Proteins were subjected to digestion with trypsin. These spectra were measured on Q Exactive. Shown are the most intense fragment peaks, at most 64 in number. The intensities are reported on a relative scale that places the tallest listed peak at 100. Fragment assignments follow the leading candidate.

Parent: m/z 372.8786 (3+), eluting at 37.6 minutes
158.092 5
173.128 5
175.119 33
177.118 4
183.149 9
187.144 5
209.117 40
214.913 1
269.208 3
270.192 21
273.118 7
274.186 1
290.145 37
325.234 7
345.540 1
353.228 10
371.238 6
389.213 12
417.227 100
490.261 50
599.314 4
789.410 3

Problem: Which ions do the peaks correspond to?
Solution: 175.119 [y1] | 290.145 [y2] | 389.213 [y3] | 490.261 [y4] | 270.192 [b2] | 417.227 [b3] | 209.117 [b3++] | 158.092 [y1-NH3] | 273.118 [y2-NH3] | 353.228 [b3-CH4SO]

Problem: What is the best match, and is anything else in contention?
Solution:
  RLM[Oxidation]PLTVDR: very strong, 99%